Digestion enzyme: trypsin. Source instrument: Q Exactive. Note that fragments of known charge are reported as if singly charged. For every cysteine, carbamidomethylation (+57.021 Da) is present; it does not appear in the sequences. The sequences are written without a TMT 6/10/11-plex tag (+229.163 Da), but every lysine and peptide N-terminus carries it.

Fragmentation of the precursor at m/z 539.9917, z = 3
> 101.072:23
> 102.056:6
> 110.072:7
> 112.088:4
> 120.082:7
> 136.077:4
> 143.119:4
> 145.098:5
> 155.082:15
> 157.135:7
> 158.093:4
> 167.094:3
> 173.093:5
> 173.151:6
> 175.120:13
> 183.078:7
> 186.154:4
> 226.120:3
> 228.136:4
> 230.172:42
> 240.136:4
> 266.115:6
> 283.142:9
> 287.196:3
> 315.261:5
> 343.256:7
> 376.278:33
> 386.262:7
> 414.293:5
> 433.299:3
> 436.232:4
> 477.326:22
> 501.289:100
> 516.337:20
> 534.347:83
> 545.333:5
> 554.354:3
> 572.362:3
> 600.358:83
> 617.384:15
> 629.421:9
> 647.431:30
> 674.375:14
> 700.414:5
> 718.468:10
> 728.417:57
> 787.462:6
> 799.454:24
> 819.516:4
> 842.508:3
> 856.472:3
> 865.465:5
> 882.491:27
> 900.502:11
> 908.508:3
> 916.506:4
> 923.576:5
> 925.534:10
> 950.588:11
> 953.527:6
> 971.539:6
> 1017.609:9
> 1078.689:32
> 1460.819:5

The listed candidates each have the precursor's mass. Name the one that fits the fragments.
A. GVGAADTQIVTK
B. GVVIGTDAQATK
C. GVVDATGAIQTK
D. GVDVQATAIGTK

D; GVDVQATAIGTK. Matched b and y ion counts: 4 for A, 4 for B, 7 for C and 14 for D.

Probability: 99%
Ion assignments:
- 376.278: y1 +K
- 477.326: y2 +T
- 534.347: y3 +G
- 647.431: y4 +I
- 718.468: y5 +A
- 819.516: y6 +T
- 287.196: b1 +G
- 386.262: b2 +V
- 501.289: b3 +D
- 600.358: b4 +V
- 728.417: b5 +Q
- 799.454: b6 +A
- 900.502: b7 +T
- 971.539: b8 +A
- 516.337: y3-18
- 629.421: y4-18
- 882.491: b7-18
- 953.527: b8-18
- 572.362: a4
- 145.098: internal-AT-28
- 155.082: internal-AT-18
- 173.093: internal-AT
- 228.136: internal-VQ
- 101.072: immonium Q
- 230.172: tag ion